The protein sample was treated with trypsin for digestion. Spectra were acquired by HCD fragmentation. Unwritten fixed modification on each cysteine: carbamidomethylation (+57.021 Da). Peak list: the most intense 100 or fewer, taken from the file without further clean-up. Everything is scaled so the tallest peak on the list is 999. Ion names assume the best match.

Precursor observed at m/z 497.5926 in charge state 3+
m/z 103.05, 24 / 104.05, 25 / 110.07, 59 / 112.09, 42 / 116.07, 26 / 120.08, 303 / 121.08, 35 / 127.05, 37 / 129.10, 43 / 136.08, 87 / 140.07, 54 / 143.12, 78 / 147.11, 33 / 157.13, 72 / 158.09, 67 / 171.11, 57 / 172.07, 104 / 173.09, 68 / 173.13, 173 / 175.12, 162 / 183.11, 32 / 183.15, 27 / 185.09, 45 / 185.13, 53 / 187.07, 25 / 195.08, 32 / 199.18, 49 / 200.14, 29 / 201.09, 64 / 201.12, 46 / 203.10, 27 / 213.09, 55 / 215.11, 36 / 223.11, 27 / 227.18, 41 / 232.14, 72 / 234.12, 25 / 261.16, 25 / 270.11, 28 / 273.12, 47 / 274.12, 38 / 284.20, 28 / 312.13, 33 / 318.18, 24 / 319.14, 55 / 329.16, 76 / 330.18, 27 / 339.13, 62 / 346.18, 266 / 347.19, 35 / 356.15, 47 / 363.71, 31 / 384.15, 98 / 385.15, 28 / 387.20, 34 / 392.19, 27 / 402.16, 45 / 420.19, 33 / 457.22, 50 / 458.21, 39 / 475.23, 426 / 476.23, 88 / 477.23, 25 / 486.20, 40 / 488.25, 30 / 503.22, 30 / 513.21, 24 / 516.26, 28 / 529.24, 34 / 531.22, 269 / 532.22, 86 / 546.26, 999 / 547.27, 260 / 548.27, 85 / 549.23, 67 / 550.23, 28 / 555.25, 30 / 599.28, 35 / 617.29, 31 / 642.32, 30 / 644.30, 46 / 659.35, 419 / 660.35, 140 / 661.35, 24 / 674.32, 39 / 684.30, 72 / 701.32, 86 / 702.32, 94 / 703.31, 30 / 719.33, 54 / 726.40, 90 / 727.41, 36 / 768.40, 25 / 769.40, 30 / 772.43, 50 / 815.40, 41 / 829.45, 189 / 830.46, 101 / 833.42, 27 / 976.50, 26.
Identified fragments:
ion	m/z
immonium R-NH3	112.09
immonium F	120.08
immonium F iso1	121.08
int LG-CO	143.12
int LA-CO	157.13
y1-NH3+	158.09
int LG	171.11
int GN	172.07
int AE-CO	173.09
y1+	175.12
int LA	185.13
int LL-CO	199.18
int AE	201.09
a2+	203.10
b2-H2O+	213.09
y2-NH3+	215.11
int LL	227.18
y2+	232.14
int FL	261.16
b3-H2O+	270.11
int TGN	273.12
int LGL	284.20
int FLG	318.18
int GNF	319.14
y3-NH3+	329.16
y6++	330.18
y3+	346.18
y3+ iso1	347.19
b4-H2O+	384.15
b4+	402.16
int TGNF	420.19
y4-H2O+	457.22
y4+	475.23
y4+ iso1	476.23
y4+ iso2	477.23
y5-NH3+	529.24
b5-H2O+	531.22
b5-H2O+ iso1	532.22
y5+	546.26
y5+ iso1	547.27
y5+ iso2	548.27
b5+	549.23
y6-NH3+	642.32
b6-H2O+	644.30
y6+	659.35
y6+ iso1	660.35
y6+ iso2	661.35
b7-H2O+	701.32
b7+	719.33
y7+	772.43
b8-NH3+	815.40
y8+	829.45
y8+ iso1	830.46
Putative IDs:
1. ETGNFLGLLAENGR [confident, 99%]
Calculated mass: 1489.7525 Da | Mass error: +2.3 ppm | Cleavages seen: 10 of 13 | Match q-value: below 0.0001 | Measured neutral mass: 1489.756 Da